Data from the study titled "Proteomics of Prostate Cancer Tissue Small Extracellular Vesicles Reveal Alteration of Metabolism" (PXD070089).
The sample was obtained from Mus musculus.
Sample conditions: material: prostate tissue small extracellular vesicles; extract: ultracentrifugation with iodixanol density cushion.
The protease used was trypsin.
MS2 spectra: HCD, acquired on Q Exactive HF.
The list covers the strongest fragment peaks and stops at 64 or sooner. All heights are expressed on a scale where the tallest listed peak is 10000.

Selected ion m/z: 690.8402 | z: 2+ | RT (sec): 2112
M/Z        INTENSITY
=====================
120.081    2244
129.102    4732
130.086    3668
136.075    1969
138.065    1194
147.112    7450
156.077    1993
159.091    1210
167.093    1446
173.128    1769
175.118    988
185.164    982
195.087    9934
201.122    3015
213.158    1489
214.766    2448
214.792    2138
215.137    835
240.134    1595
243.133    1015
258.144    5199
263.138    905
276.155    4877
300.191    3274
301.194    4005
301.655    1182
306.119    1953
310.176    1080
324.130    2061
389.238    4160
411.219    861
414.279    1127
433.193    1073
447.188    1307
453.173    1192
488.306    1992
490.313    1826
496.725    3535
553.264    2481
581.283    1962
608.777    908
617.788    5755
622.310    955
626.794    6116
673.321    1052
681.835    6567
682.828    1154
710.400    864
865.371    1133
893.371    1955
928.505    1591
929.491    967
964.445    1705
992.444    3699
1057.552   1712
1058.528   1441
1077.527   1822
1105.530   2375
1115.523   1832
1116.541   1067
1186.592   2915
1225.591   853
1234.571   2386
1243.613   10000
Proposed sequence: no peptide assigned